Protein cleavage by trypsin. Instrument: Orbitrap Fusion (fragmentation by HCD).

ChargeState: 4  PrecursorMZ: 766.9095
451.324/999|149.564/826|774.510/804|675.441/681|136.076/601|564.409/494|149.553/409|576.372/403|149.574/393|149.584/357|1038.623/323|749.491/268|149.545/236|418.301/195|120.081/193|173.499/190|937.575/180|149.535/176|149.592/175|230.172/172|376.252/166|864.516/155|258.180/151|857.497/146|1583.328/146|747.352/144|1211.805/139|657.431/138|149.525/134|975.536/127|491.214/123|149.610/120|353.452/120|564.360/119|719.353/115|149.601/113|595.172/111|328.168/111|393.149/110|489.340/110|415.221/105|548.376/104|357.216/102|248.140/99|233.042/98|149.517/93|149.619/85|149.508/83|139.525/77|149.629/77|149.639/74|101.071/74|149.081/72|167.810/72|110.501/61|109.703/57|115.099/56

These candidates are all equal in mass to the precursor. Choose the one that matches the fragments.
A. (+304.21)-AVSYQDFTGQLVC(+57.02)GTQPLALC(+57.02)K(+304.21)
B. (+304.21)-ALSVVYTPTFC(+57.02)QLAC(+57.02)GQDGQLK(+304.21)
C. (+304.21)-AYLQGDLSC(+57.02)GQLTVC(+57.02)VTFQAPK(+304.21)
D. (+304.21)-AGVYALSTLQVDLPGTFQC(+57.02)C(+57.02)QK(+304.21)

Chosen: B ((+304.21)-ALSVVYTPTFC(+57.02)QLAC(+57.02)GQDGQLK(+304.21)). Number of matched b and y ions: 3 for A, 11 for B, 3 for C and 2 for D.

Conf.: 99%
Peak assignments: immonium Q at 101.071; immonium F at 120.081; immonium Y at 136.076; b1 at 376.252; y1 at 451.324; b2 at 489.340; a3 at 548.376; y2 at 564.409; b3 at 576.372; b4-H2O at 657.431; b4 at 675.441; int. PTFC(+57.02)QL at 747.352; y4 at 749.491; b5 at 774.510; y5 at 864.516; b6 at 937.575; b7 at 1038.623